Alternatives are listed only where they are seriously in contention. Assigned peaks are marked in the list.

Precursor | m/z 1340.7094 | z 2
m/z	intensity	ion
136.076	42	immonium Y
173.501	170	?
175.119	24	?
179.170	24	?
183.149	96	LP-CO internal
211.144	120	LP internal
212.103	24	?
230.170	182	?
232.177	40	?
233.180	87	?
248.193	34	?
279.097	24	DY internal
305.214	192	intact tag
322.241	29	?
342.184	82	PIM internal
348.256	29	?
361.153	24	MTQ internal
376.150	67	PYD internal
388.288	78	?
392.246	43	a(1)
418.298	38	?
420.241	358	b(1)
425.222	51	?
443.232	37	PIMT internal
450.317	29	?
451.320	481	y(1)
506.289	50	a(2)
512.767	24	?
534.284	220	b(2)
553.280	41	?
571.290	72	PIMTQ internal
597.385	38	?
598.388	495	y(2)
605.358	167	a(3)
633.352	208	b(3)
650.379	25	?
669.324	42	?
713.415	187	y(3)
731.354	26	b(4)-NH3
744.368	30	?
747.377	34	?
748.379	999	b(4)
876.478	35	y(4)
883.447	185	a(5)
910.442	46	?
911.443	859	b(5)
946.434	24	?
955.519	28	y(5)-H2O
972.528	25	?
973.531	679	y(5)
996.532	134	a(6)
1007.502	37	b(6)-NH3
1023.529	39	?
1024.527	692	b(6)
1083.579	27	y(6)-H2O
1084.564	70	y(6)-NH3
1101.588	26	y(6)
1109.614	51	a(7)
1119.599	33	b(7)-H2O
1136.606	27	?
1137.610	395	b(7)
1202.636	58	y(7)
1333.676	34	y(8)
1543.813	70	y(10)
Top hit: [+304.2071]-DNVDYILPIMTQPYDFK[+304.2071]
ID confidence: 0.99
Formula: C112[13C]14H192N22[15N]4O35S
Mass error: -2.7 ppm
Observed mass: 2679.404 Da
Residues the ladder does not order: P8-I9

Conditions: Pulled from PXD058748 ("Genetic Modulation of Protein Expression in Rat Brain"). The sample derives from Rattus norvegicus. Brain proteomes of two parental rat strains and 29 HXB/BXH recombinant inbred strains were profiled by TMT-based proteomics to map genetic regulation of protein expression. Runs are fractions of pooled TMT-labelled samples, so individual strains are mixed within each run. Conditions of this sample: material: whole brain. Cleavage enzyme: trypsin. Setup: Orbitrap Fusion, HCD.